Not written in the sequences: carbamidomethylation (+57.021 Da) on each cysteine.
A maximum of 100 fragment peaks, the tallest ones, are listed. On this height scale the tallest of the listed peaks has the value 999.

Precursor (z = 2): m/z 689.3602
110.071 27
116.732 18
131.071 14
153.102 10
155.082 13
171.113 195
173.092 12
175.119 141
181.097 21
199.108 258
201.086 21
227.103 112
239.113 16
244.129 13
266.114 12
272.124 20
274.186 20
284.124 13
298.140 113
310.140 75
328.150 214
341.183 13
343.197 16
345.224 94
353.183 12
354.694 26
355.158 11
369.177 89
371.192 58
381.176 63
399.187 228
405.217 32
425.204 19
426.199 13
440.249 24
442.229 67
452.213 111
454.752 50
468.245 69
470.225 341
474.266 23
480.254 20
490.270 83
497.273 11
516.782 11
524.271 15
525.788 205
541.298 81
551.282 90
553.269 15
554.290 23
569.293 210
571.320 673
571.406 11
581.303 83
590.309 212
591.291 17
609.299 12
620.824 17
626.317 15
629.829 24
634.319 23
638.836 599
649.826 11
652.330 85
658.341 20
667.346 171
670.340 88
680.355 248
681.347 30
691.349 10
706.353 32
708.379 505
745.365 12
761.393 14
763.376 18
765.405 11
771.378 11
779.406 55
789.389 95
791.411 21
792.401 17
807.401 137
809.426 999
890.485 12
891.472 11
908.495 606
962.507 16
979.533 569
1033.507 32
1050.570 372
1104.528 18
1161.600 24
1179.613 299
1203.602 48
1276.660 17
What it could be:
* TPEAAVTHPEAVR 0.99
Molecular formula: C59H96N18O20 | Theoretical neutral mass: 1376.7048 Da | Matched intensity: 93% | Cleavages seen: 12 of 12 | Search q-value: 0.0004 | Specificity: one end was not made by the enzyme | Order not fixed by the main ion series: none
Peaks accounted for: 110.07 Imm-H | 171.11 a2 | 173.09 EA-CO internal | 175.12 y1 | 181.10 b2-H2O | 199.11 b2 | 201.09 EA internal | 227.10 PE internal | 239.11 TH internal | 272.12 EAA internal | 274.19 y2 | 298.14 PEA internal | 310.14 b3-H2O | 328.15 b3 | 343.20 AAVT internal | 345.22 y3 | 354.69 y6^2 | 369.18 PEAA internal | 371.19 a4 | 381.18 b4-H2O | 399.19 b4 | 405.22 y7^2 | 442.23 a5 | 452.21 b5-H2O | 454.75 y8^2 | 468.25 PEAAV internal | 470.23 b5 | 474.27 y4 | 490.27 y9^2 | 516.78 y10-H2O^2 | 525.79 y10^2 | 541.30 a6 | 551.28 b6-H2O | 554.29 y5-NH3 | 569.29 b6 | 571.32 y5 | 581.30 y11-H2O^2 | 590.31 y11^2 | 629.83 y12-H2O^2 | 638.84 y12^2 | 652.33 b7-H2O | 670.34 b7 | 680.36 precursor-H2O^2 | 691.35 y6-NH3 | 708.38 y6 | 779.41 a8 | 789.39 b8-H2O | 791.41 y7-H2O | 792.40 y7-NH3 | 807.40 b8 | 809.43 y7 | 890.49 y8-H2O | 891.47 y8-NH3 | 908.50 y8 | 962.51 y9-NH3 | 979.53 y9 | 1050.57 y10 | 1104.53 b11 | 1161.60 y11-H2O | 1179.61 y11 | 1203.60 b12 | 1276.66 y12

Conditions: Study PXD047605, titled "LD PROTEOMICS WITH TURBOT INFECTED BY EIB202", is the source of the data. This sample is of Scophthalmus maximus origin. Sample conditions: material: liver lipid droplets; time: 48 hours post-injection; treatment: PBS injection (control). Digestion protease: trypsin. Fragmentation was carried out by HCD, with Q Exactive HF as the instrument.